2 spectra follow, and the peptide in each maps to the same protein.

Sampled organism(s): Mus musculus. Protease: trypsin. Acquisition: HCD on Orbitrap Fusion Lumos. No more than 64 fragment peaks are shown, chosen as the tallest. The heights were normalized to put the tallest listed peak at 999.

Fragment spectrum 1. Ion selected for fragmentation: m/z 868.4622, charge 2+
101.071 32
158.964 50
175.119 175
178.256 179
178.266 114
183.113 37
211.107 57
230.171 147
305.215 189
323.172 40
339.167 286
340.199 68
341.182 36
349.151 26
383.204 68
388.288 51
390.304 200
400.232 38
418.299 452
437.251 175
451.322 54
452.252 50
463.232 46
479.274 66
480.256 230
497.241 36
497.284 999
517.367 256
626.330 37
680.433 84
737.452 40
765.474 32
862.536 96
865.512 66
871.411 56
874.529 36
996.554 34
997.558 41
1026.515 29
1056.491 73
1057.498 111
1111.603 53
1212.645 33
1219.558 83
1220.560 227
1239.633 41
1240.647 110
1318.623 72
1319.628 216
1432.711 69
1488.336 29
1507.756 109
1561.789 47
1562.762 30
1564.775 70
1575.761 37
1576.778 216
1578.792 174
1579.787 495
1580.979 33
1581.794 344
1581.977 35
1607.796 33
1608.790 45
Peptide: (+304.21)-LVYGQMNEPPGAR (confidence 0.99)
What each peak is:
* 101.071 = Q immonium
* 175.119 = y1
* 305.215 = intact tag
* 323.172 = internal PPGA
* 349.151 = internal YGQ
* 383.204 = y4-NH3
* 390.304 = a1
* 400.232 = y4
* 418.299 = b1
* 480.256 = y5-NH3
* 497.284 = y5
* 517.367 = b2
* 626.330 = y6
* 680.433 = b3
* 737.452 = b4
* 865.512 = b5
* 871.411 = y8
* 996.554 = b6
* 997.558 = b6 isotope
* 1056.491 = y10
* 1219.558 = y11
* 1239.633 = b8
* 1318.623 = y12
* 1561.789 = b12

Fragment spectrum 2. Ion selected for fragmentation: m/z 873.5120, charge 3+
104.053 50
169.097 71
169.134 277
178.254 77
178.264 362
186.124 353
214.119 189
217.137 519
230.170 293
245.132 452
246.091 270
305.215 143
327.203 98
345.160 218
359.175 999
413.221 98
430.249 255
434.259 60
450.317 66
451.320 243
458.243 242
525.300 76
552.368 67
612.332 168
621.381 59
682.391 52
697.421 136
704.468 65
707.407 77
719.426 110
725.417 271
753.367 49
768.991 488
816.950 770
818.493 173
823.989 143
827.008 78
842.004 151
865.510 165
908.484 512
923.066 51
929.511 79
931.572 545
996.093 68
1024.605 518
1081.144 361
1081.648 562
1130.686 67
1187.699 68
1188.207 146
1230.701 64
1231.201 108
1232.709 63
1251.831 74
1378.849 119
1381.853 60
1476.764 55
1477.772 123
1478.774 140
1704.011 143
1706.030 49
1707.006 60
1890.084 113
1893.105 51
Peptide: IMNVIGEPIDERGPIK(+304.21)TK(+304.21) (confidence 0.99)
What each peak is:
* 104.053 = M immonium
* 217.137 = a2
* 245.132 = b2
* 305.215 = intact tag
* 327.203 = internal NVI
* 345.160 = internal MNV
* 359.175 = b3
* 430.249 = a4
* 451.320 = y1
* 458.243 = b4
* 552.368 = y2
* 704.468 = y7^2+
* 768.991 = y8^2+
* 923.066 = y11-NH3^2+
* 931.572 = y11^2+
* 996.093 = y12^2+
* 1024.605 = y13^2+
* 1081.144 = y14^2+
* 1081.648 = y14^2+ isotope
* 1130.686 = y15^2+
* 1187.699 = y16^2+
* 1188.207 = y16^2+ isotope
* 1251.831 = y6

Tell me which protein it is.
ATP synthase F(1) complex catalytic subunit beta, mitochondrial (Atp5f1b, P56480).

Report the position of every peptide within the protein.
IMNVIGEPIDERGPIKTK (144-161), LVYGQMNEPPGAR (267-279).

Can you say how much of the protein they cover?
6%, that is 31 of 529 residues.